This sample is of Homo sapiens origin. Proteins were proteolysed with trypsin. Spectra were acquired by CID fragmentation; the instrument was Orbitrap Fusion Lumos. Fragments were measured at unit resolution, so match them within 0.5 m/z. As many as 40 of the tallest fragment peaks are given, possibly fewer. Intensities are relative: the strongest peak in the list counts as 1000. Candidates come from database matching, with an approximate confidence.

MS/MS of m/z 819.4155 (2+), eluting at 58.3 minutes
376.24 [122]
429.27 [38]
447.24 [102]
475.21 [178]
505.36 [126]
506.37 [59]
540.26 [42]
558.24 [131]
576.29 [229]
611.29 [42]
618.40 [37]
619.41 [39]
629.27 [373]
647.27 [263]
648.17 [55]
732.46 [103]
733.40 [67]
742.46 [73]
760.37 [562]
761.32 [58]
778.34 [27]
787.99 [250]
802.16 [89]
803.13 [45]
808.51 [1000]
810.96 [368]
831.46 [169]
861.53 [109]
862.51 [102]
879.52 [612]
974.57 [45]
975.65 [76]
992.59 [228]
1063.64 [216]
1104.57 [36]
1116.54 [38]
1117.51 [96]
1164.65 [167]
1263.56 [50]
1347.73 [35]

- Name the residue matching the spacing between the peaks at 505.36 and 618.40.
  Between the peaks lies a gap of 113.04, matching leucine or isoleucine (L/I), for which the residue mass is 113.08.

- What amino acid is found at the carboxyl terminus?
  That is lysine (K).

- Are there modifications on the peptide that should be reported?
  Yes, this peptide carries a TMT 6/10/11-plex tag on K11.

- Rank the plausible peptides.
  {"QYDQEIENLEK(tmt)": 0.99}

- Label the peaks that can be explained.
  y1: 376.24
y2: 505.36
y3: 618.40
b5-NH3: 647.27
b5-NH3 M+1: 648.17
y4: 732.46
b6-NH3: 760.37
b6-NH3 M+1: 761.32
y5: 861.53
y6: 974.57
b9-NH3: 1116.54